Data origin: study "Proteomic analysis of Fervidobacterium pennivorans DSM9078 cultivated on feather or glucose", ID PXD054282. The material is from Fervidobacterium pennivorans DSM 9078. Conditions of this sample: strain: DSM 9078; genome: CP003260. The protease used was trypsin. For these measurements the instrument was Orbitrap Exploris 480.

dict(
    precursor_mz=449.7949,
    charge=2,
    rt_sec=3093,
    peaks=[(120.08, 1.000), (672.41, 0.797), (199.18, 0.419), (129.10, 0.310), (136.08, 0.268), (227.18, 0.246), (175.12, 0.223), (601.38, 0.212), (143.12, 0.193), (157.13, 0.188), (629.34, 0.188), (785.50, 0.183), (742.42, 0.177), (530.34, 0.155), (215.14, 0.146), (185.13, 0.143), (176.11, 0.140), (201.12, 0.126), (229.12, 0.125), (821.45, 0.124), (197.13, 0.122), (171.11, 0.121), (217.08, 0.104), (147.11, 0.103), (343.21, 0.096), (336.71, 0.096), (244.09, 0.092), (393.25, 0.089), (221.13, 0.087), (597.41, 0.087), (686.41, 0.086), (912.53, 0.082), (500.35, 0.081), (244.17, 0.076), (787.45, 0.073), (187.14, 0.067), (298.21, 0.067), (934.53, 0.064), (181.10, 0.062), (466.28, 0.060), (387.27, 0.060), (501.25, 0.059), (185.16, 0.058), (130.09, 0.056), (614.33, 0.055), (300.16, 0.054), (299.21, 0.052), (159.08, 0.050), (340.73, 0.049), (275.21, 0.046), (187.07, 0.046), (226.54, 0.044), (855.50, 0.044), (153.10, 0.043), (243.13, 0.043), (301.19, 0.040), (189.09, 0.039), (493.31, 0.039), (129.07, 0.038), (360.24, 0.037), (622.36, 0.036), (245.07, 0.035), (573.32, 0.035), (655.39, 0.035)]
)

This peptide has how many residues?
Its length is 9 residues.

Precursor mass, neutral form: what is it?
Applying (m/z − 1.00728) × 2 yields 897.575 Da.

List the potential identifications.
ILAAGLGKR, probability 99%

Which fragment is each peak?
y1 (175.12) | a2 (199.18) | b2 (227.18) | b3 (298.21) | int. LGK (299.21) | y6++ (301.19) | y7++ (336.71) | y3-NH3 (343.21) | y3 (360.24) | y8++ (393.25) | y5 (530.34) | y6 (601.38) | y7-NH3 (655.39) | y7 (672.41) | y8 (785.50)